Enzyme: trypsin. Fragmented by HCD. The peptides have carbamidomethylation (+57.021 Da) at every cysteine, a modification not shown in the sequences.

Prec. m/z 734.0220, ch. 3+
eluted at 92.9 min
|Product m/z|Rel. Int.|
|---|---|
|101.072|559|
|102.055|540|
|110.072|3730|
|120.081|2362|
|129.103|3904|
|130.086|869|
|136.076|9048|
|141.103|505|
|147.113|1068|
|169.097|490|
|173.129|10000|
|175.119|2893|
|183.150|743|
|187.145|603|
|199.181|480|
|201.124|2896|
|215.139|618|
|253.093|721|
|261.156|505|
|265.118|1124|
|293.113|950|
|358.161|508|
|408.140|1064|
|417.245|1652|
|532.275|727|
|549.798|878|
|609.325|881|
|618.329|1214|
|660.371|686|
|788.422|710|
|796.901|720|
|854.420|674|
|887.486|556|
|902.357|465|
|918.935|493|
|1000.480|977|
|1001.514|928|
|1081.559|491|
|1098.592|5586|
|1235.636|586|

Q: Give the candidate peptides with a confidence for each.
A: SLYEDLEDHPNVQKDLER, probability 99%

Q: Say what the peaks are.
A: {"y1": 175.119, "y3": 417.245, "y4": 532.275, "y5": 660.371, "y6": 788.422, "y7": 887.486, "y9": 1098.592, "y9++": 549.798, "y10": 1235.636, "y10++": 618.329, "y13++": 796.901, "y14++": 854.420, "y15++": 918.935, "y16++": 1000.480, "b2": 201.124, "y9-NH3": 1081.559, "y10-H2O++": 609.325, "a2": 173.129, "int(DH)": 253.093, "int(YE-CO)": 265.118, "int(YE)": 293.113, "int(EDL)": 358.161, "int(YED)": 408.140, "Q immonium": 101.072, "E immonium": 102.055, "H immonium": 110.072, "Y immonium": 136.076}

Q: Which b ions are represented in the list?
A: b2.

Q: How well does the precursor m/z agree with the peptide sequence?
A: The theoretical m/z is 734.0221, which gives an error of -0.1 ppm.

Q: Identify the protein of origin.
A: von Hippel-Lindau disease tumor suppressor (VHL, P40337), residues 183 to 200.